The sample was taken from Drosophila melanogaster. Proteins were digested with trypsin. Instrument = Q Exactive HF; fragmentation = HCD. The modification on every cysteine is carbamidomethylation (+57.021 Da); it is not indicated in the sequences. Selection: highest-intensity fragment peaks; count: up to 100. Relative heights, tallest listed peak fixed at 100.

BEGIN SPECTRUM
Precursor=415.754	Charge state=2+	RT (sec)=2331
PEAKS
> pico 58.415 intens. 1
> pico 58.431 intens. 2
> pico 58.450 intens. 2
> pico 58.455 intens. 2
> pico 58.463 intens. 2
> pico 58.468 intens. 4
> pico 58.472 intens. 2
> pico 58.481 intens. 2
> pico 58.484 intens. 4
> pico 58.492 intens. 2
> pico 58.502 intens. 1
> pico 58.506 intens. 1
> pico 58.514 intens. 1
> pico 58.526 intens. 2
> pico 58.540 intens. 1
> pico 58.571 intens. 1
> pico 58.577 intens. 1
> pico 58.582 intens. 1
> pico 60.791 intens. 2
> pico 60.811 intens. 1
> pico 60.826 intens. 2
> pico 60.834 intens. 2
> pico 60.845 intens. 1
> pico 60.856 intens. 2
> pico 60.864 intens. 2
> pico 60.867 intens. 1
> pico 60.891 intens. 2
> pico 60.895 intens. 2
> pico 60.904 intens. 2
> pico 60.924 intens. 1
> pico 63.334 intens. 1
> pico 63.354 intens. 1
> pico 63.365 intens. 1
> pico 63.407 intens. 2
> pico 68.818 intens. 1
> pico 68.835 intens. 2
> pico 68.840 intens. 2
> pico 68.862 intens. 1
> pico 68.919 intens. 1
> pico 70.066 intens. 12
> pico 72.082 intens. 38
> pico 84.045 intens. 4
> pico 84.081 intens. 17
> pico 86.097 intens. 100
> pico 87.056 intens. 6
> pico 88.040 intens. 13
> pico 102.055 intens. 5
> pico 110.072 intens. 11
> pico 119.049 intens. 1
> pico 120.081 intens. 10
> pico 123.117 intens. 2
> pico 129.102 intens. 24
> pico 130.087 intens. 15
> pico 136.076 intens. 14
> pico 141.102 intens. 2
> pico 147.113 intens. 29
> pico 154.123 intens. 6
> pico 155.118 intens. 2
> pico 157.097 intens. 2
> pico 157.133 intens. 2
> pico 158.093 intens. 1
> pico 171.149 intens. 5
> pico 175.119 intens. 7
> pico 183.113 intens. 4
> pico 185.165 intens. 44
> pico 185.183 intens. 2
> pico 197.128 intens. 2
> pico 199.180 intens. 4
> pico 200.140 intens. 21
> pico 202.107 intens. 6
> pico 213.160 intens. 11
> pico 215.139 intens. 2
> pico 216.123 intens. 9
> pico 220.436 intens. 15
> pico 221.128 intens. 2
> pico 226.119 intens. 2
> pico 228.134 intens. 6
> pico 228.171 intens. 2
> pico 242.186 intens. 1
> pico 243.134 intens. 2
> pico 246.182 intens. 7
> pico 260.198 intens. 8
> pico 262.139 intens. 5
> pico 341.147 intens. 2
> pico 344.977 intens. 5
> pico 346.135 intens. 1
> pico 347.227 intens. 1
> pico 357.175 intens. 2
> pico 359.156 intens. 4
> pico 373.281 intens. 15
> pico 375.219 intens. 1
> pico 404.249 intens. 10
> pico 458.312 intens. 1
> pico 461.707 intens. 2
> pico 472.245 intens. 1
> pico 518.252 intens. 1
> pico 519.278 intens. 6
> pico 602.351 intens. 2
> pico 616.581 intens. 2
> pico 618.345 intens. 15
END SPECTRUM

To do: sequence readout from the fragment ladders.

Precursor m/z 415.754 at 2+ works out to 829.493 Da neutral mass.

y ions, from the C-terminus, starting at water plus a proton (19.018):
y1 147.113: +128.095 = K
y2 260.198: +113.085 = L/I
y3 347.227: +87.029 = S
y4 404.249: +57.022 = G
y5 519.278: +115.029 = D
y6 618.345: +99.067 = V
MH+ exceeds the last y ion by 212.16, corresponding to perhaps L/I + V (order unknown)

These steps get as far as [gap 212.16]VDGSLK, leaving the gaps open. L is written for L/I.

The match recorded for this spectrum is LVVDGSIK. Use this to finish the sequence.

LV accounts for the 212.16 gap (calc. 212.152).
Peptide mass: 829.491 Da (calculated).

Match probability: 99%
Fragment matches:
72.082: immonium V
84.081: immonium K-NH3
86.097: immonium L/I
88.040: immonium D
129.102: y1-H2O
130.087: y1-NH3
147.113: y1
185.165: a2
213.160: b2
242.186: y2-H2O
260.198: y2
347.227: y3
359.156: int VDGS
404.249: y4
519.278: y5
618.345: y6